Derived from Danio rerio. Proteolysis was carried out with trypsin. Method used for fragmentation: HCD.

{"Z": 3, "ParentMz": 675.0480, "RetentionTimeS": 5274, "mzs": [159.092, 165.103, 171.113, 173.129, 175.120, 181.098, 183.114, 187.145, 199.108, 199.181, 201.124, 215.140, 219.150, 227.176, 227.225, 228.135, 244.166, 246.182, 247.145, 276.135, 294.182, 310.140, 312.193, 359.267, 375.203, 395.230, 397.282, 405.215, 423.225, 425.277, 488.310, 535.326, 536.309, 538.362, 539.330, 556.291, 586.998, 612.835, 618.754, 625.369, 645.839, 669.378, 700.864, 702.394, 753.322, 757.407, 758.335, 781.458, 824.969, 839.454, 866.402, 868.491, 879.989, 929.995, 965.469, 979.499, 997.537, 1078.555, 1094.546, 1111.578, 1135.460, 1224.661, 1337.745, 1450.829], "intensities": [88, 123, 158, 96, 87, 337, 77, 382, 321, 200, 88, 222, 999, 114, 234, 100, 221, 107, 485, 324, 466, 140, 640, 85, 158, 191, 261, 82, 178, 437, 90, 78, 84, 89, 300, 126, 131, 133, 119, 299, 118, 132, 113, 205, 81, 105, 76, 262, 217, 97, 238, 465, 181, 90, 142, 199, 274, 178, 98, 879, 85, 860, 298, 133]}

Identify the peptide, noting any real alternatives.
VFQPTLIINESGVHELVK
ID confidence: secure, 99%
Could also be: none

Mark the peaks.
246.182 is y2, 359.267 is y3, 488.310 is y4, 625.369 is y5, 781.458 is y7, 868.491 is y8, 997.537 is y9, 1111.578 is y10, 556.291 is y10^2+, 1224.661 is y11, 612.835 is y11^2+, 1337.745 is y12, 669.378 is y12^2+, 1450.829 is y13, 824.969 is y15^2+, 247.145 is b2, 375.203 is b3, 1094.546 is y10-17, 879.989 is y16-18^2+, 219.150 is a2, 171.113 is PT-28 internal, 181.098 is PT-18 internal, 187.145 is TL-28 internal, 199.108 is PT internal, 199.181 is LI-28 internal, 215.140 is TL internal, 227.176 is LI internal, 228.135 is IN internal, 276.135 is FQ internal, 294.182 is PTL-18 internal, 312.193 is PTL internal, 425.277 is PTLI internal, 538.362 is PTLII internal

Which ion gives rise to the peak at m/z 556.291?
The signal at m/z 556.291 corresponds to y10^2+, namely the last 10 residues (NESGVHELVK), charge 2+.

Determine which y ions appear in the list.
y2, y3, y4, y5, y7, y8, y9, y10, y11, y12, y13 and y15.